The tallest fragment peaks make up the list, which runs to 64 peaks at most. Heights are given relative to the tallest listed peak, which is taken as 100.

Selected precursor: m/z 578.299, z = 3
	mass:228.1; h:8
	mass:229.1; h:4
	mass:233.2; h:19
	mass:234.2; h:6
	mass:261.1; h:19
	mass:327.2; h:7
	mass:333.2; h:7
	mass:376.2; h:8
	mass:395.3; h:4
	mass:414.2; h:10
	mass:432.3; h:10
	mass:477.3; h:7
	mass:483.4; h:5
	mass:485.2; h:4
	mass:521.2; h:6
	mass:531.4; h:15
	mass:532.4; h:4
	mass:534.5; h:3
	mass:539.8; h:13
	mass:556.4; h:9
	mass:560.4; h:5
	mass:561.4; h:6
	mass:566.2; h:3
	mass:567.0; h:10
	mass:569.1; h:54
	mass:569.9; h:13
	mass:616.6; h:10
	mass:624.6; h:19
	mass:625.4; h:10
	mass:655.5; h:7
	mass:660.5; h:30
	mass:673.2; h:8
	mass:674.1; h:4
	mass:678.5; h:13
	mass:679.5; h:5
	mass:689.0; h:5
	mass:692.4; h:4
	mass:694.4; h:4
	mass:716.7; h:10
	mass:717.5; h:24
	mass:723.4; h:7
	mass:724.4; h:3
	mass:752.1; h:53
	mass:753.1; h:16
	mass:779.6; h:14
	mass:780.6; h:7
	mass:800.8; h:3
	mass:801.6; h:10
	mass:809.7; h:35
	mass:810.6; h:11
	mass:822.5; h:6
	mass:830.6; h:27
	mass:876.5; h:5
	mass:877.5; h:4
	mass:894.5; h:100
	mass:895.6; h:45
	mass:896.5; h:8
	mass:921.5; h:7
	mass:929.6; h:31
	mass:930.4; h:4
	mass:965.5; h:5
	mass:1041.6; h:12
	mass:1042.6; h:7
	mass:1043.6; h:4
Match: YTTNDAGK[Carbamyl]ALVAAGPQL
ID confidence: about even, 60%
Competing matches: none
Assigned peaks:
y4 414.2
b9^2 483.4
y5 485.2
y11^2 534.5
b10^2 539.8
y6 556.4
y7 655.5
b13^2 660.5
b14^2 689.0
b7 723.4
b7 13C 724.4
b16^2 801.6
b8 894.5
b8 13C 895.6
b9 965.5

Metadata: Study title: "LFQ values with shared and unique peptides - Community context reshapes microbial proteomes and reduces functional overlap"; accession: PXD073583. The digest was prepared with trypsin. Fragmentation used: CID. Fragment m/z values are accurate only to about 0.5.